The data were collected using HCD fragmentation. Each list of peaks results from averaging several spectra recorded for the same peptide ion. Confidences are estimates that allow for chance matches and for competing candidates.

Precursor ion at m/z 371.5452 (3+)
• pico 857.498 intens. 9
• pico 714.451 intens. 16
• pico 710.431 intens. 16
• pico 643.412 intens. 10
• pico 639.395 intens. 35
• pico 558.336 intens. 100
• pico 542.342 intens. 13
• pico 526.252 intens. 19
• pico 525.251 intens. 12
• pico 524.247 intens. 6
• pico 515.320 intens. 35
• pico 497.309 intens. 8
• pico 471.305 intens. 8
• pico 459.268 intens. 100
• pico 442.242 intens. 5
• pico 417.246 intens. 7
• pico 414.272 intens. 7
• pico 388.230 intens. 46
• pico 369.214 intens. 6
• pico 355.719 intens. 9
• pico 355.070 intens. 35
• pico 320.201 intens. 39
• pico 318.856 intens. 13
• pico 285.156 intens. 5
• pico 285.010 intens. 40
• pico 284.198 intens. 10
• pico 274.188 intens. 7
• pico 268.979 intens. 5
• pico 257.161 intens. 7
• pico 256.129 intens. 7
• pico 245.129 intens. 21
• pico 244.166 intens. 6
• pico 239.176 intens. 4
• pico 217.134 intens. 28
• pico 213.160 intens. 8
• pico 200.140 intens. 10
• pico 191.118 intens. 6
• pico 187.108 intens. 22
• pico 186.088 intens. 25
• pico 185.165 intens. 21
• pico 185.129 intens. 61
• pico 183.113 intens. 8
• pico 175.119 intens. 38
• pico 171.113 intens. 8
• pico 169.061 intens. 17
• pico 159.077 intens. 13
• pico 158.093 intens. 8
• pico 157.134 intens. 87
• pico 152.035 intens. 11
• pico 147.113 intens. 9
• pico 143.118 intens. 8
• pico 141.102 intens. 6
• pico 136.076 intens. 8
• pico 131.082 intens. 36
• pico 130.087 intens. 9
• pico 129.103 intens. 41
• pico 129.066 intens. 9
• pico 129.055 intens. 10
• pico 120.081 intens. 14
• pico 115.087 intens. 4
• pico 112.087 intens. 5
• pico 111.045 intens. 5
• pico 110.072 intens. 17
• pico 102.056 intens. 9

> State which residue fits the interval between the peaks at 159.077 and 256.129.
Observed 97.052, residue mass 97.053, matched to proline (P).

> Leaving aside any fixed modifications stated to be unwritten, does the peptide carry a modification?
Negative.

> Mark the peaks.
m/z 147.113: y1
m/z 244.166: y2
m/z 471.305: y4
m/z 542.342: y5
m/z 639.395: y6
m/z 320.201: y6 2+
m/z 710.431: y7
m/z 355.719: y7 2+
m/z 857.498: y8
m/z 318.856: y9 3+
m/z 159.077: b2
m/z 256.129: b3
m/z 129.103: y1-H2O
m/z 130.087: y1-NH3
m/z 131.082: a2
m/z 112.087: imm. R-NH3
m/z 120.081: imm. F

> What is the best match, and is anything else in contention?
SAPFAPAARPK
Certainty: 99%